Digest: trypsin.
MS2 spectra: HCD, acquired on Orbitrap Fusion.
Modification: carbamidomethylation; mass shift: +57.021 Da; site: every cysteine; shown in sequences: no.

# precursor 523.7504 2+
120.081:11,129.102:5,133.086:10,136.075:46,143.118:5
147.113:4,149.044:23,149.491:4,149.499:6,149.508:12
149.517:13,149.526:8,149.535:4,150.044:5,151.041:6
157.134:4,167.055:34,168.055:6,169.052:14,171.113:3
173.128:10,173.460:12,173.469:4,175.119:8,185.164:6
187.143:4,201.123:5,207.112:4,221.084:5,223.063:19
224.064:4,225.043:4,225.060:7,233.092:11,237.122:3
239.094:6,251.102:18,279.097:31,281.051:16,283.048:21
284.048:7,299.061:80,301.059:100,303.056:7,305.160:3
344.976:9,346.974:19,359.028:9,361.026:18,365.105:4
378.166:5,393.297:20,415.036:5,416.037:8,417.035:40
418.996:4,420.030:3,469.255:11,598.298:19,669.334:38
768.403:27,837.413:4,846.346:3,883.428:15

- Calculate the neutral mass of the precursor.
  Using (m/z − 1.00728) × 2, the mass is 1045.486 Da.

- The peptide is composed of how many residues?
  Residue count: 8.

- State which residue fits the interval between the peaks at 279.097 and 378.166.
  The gap comes to 99.069. The residue that fits is valine (V), residue mass 99.068.

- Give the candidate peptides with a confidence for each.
  YDVAEFFR
Assignment confidence: firm, 99%

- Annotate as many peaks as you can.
  imm(F) at 120.081, imm(Y) at 136.075, y1 at 175.119, a2 at 251.102, b2 at 279.097, y2-NH3 at 305.160, b3 at 378.166, y3 at 469.255, y4 at 598.298, y5 at 669.334, y6 at 768.403, y7 at 883.428

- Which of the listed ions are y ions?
  y1, y3, y4, y5, y6 and y7.

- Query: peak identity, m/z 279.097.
  Identity of m/z 279.097: b2 - the first 2 residues (YD), charge 1+.